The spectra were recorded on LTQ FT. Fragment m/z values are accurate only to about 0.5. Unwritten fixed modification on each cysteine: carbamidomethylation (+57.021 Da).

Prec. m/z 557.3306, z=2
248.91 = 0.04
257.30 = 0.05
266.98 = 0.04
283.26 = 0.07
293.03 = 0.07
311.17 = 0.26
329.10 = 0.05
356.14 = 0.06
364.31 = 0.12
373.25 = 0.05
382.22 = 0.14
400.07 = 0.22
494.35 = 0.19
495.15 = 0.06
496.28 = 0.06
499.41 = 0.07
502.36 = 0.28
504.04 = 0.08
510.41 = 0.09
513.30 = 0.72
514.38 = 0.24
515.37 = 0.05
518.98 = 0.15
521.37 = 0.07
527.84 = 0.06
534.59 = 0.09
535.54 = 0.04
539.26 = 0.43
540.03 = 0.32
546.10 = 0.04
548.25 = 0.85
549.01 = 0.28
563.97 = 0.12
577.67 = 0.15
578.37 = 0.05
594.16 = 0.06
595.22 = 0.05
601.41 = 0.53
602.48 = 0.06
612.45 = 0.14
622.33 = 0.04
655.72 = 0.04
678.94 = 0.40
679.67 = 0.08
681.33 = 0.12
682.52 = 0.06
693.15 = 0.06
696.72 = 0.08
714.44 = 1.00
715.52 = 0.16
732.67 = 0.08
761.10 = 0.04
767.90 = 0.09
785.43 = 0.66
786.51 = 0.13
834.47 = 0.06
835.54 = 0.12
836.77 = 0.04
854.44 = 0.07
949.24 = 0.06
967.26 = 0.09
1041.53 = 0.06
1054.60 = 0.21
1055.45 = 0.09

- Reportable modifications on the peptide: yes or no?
  Reportable modification: yes; oxidation on P9.

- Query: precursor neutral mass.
  Multiplying (m/z − 1.00728) by 2 gives a neutral mass of 1112.647 Da.

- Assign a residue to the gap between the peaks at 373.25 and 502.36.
  The distance between the peaks is 129.11, which fits the residue mass of glutamate (E), 129.04.

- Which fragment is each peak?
  373.25 [y3 +IP(ox)K], 502.36 [y4 +E], 601.41 [y5 +V], 714.44 [y6 +L], 785.43 [y7 +A], 329.10 [b3 +QIS], 400.07 [b4 +A], 513.30 [b5 +L], 612.45 [b6 +V], 356.14 [y3-NH3], 311.17 [b3-H2O], 382.22 [b4-H2O], 548.25 [precursor-H2O^2], 514.38 [b5 isotope], 602.48 [y5 isotope], 715.52 [y6 isotope], 786.51 [y7 isotope]

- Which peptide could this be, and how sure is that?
  1) QISALVEIP(ox)K, probability 99%

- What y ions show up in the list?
  y3, y4, y5, y6 and y7.

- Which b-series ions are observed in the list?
  b3, b4, b5 and b6.